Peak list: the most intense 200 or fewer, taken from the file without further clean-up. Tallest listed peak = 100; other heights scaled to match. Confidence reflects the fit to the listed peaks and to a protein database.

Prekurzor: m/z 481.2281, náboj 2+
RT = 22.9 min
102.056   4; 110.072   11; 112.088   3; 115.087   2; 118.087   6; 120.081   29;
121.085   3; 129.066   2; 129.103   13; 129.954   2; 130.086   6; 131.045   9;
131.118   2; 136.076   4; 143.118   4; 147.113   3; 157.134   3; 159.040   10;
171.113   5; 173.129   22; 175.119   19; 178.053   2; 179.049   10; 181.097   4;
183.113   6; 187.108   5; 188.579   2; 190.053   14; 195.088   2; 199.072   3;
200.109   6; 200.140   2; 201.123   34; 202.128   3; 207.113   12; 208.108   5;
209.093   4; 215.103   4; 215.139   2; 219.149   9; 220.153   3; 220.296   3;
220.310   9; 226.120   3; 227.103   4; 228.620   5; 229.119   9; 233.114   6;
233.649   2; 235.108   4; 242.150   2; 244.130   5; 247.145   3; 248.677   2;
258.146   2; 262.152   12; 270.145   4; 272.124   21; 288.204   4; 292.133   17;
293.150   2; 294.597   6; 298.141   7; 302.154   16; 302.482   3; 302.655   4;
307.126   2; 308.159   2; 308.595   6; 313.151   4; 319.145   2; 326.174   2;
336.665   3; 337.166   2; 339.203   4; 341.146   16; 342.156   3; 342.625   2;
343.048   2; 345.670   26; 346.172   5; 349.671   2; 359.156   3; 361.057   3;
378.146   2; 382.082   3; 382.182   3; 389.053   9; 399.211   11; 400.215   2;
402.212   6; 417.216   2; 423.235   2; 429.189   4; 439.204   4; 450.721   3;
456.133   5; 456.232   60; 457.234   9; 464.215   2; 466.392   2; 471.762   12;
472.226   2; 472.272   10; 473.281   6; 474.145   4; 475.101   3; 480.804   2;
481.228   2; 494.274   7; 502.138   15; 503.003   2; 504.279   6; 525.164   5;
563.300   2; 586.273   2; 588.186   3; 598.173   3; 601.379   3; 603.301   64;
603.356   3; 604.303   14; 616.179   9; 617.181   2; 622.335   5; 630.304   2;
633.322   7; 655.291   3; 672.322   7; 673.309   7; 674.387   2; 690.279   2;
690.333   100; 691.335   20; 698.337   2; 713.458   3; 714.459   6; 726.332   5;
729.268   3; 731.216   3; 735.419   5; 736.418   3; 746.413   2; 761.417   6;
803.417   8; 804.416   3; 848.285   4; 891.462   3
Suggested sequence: [Carbamyl]-DLSFGHSR
P(correct): 90%
Other possibilities: none
Mods: carbamylation on the N-terminus; Calculated monoisotopic mass: 960.4413 Da; Cleavages seen: 7 of 7; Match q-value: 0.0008; Species: Homo sapiens; Order not shown by the fragments: none
Peak labels: 110.072 -> immonium H | 112.088 -> immonium R-NH3 | 120.081 -> immonium F | 121.085 -> immonium F isotope | 131.045 -> a1 | 159.040 -> b1 | 173.129 -> LS-CO internal | 175.119 -> y1 | 183.113 -> LS-H2O internal | 195.088 -> GH internal | 201.123 -> LS internal | 202.128 -> LS internal isotope | 207.113 -> SF-CO internal | 228.620 -> y4^2 | 235.108 -> SF internal | 244.130 -> a2 | 262.152 -> y2 | 272.124 -> b2 | 293.150 -> y5-H2O^2 | 302.154 -> y5^2 | 302.655 -> y5^2 isotope | 336.665 -> y6-H2O^2 | 337.166 -> y6-H2O^2 isotope | 341.146 -> b3-H2O | 342.156 -> FGH internal | 345.670 -> y6^2 | 346.172 -> y6^2 isotope | 359.156 -> b3 | 382.182 -> y3-NH3 | 399.211 -> y3 | 400.215 -> y3 isotope | 402.212 -> y7^2 | 429.189 -> SFGH internal | 439.204 -> y4-NH3 | 456.232 -> y4 | 457.234 -> y4 isotope | 472.226 -> precursor-H2O^2 | 481.228 -> precursor^2 | 586.273 -> y5-NH3 | 603.301 -> y5 | 604.303 -> y5 isotope | 672.322 -> y6-H2O | 673.309 -> y6-NH3 | 690.333 -> y6 | 691.335 -> y6 isotope | 803.417 -> y7 | 804.416 -> y7 isotope

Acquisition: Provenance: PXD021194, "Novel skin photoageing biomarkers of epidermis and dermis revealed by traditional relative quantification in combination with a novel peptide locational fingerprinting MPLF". In terms of species, the sample is from Homo sapiens. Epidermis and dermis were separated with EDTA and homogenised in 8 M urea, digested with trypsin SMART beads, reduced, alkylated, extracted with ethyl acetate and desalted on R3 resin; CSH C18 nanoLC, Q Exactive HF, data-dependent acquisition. The proteins underwent trypsin digestion. How were the ions fragmented? By HCD.